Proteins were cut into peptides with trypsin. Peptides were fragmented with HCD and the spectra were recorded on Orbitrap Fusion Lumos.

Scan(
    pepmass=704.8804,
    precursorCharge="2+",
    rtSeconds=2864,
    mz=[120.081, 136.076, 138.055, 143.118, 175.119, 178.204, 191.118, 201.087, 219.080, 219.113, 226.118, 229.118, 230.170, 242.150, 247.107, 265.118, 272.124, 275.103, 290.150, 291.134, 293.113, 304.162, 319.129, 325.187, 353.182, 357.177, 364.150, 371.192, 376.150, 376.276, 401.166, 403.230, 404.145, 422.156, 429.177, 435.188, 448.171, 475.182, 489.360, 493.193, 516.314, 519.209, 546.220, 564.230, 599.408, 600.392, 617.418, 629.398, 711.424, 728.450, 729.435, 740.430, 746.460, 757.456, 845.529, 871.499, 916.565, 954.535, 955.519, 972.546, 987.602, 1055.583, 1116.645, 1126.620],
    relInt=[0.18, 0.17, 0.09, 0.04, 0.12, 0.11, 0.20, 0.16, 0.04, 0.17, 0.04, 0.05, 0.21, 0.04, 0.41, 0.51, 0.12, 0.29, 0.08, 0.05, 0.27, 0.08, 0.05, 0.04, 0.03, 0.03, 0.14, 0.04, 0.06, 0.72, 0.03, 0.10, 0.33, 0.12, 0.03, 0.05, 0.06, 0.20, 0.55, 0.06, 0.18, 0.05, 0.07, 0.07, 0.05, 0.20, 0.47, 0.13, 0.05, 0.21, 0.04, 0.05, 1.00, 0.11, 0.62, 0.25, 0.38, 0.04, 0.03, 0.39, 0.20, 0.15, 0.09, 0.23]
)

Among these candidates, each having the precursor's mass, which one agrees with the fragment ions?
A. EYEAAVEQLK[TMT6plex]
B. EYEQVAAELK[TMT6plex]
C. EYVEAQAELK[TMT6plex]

Answer: A
b and y ions that find a matching peak: 12 for A, 6 for B and 4 for C.

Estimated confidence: confident, 99%
Explained peaks:
746.460: y(4)
376.276: y(1)
845.529: y(5)
489.360: y(2)
265.118: a(2)
617.418: y(3)
916.565: y(6)
404.145: b(3)-18
275.103: b(2)-18
293.113: b(2)
728.450: y(4)-18
230.170: whole tag
987.602: y(7)
475.182: b(4)-18
600.392: y(3)-17
136.076: imm Y
201.087: int(EA)
364.150: int(YEA)
422.156: b(3)
272.124: int(EAA)
1116.645: y(8)
564.230: b(5)
546.220: b(5)-18
493.193: b(4)
229.118: int(VE)
599.408: y(3)-18
435.188: int(YEAA)
242.150: int(QL)
729.435: y(4)-17
371.192: int(EQL)
357.177: int(VEQ)
353.182: int(EQL-18)